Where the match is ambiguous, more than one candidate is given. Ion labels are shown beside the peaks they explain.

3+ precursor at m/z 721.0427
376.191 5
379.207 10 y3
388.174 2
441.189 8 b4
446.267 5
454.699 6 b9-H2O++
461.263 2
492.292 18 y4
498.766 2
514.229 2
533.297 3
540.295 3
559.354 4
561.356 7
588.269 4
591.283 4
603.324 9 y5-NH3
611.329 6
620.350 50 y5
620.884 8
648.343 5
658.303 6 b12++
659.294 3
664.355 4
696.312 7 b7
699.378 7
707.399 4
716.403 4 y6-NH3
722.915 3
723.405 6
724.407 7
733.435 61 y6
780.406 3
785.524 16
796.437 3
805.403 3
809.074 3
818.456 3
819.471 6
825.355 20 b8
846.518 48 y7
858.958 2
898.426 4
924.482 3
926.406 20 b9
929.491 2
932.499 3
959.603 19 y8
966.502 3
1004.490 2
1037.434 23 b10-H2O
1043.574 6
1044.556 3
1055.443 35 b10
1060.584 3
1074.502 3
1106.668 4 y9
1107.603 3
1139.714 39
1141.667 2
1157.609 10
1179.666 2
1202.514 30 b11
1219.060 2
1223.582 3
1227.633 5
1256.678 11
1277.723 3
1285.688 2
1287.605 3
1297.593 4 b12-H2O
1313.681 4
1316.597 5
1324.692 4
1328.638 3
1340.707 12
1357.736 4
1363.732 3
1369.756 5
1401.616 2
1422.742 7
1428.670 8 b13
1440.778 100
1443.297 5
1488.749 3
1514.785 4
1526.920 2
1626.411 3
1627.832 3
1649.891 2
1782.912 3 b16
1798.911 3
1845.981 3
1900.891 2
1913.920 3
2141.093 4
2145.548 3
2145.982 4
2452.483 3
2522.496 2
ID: HGVM(ox)PSAETEFLLIQIFGR
Probability: 99%
Modified residues: oxidation on M4 | Elemental formula: C98H153N25O28S | Mass error: +1.2 ppm | Backbone bonds with an ion: 11 of 18 | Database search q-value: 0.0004 | Species: Mus musculus | Precursor neutral mass: 2160.106 Da | Residues the ladder does not order: H1-M4, P5-A7, F17-R19

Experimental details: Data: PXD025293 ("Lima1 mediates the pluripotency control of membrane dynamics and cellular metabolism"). Sample species: Mus musculus. Conditions of this sample: treatment: proximity-dependent biotinylation of Lima1 interactors; extract: anti-biotin antibody enrichment of biotinylated peptides. For digestion, trypsin was used. Measurements were performed with timsTOF Pro as the instrument. Multiply charged fragments may be listed at their singly charged m/z, since the data were charge-deconvoluted.